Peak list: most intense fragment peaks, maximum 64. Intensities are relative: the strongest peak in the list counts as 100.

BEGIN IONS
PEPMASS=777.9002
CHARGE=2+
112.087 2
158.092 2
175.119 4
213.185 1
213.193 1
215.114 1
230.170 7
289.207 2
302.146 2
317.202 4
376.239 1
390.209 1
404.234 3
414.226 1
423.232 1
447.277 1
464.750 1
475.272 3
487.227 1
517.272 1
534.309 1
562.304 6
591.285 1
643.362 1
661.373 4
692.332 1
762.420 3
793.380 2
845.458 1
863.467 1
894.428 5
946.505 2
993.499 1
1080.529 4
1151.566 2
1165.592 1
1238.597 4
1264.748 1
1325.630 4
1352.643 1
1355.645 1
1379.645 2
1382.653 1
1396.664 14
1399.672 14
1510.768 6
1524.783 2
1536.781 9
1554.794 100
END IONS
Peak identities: {"y1 +R": 175.119, "y4 +ASG": 390.209, "y6 +SN": 591.285, "y7 +T": 692.332, "y8 +T": 793.380, "y9 +T": 894.428, "y10 +V": 993.499, "y11 +S": 1080.529, "y12 +A": 1151.566, "y13 +S": 1238.597, "b1 +[TMT6plex]-S": 317.202, "b2 +S": 404.234, "b3 +A": 475.272, "b4 +S": 562.304, "b5 +V": 661.373, "b6 +T": 762.420, "b7 +T": 863.467, "b10 +TSN": 1165.592, "y1-NH3": 158.092, "y2-NH3": 215.114, "y3-NH3": 302.146, "y5-NH3": 487.227, "b5-H2O": 643.362, "b7-H2O": 845.458, "b8-H2O": 946.505, "a1": 289.207, "a2": 376.239, "a3": 447.277, "a4": 534.309, "p": 1554.794, "Imm-R-NH3": 112.087, "tag ion": 230.170}
Suggested sequence: [TMT6plex]-SSASVTTTSNASGR
How sure: 0.99
Formula: C58[13C]4H108N19[15N]O26
Precursor mass error: +0.7 ppm
Backbone bonds with an ion: 10 of 13
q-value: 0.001
From protein: Keratin, type I cytoskeletal 13 (KRT13, P13646)
Neutral mass: 1553.786 Da
Stretches of unproven order: S9-N10, A11-G13

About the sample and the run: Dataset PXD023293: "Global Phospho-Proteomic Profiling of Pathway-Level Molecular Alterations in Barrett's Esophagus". organism=Homo sapiens. Sample conditions: material: esophageal biopsy; multiplexed: Barrett's esophagus, paired adjacent normal and non-Barrett's control biopsies. enzyme=trypsin. Instrument = Q Exactive HF-X. Note that fragments of known charge are reported as if singly charged.